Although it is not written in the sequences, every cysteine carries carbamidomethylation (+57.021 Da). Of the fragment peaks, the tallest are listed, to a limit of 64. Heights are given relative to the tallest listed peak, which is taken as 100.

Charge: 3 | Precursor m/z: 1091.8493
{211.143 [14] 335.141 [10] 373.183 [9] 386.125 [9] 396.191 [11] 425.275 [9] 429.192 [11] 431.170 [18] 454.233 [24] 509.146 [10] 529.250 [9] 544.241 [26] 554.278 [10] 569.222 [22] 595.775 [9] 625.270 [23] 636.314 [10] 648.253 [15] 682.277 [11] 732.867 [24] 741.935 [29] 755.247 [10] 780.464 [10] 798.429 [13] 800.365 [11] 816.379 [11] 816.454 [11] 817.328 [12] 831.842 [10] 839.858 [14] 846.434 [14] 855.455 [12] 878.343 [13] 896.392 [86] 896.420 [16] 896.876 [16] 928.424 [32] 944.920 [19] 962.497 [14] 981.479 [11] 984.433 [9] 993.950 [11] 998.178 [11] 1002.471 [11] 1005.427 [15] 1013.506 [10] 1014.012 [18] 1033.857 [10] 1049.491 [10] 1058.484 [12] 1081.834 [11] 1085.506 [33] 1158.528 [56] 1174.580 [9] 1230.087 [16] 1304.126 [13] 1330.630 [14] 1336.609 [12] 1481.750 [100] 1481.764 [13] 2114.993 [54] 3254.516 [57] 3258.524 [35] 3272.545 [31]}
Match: LSDNNSGGMGAMIMGGANLPLITQNFNTMFR at M+1
Confidence: 60%
Runners-up: other - 40%
Observed mass: 3272.526 Da (M+1 peak)
Assigned peaks: 554.278 y4, 529.250 y8 2+, 1158.528 y9, 636.314 y10 2+, 1481.750 y12, 544.241 b5, 2114.993 b22, 732.867 y12-NH3 2+, 846.434 y14-NH3 2+, 1085.506 parent-H2O 3+, 3272.545 parent, 425.275 PLIT internal

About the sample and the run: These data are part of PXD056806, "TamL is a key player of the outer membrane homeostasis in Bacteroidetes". Sample origin: Flavobacterium johnsoniae. Sample conditions: medium: CYE medium. The proteins underwent trypsin digestion. The data come from timsTOF Pro.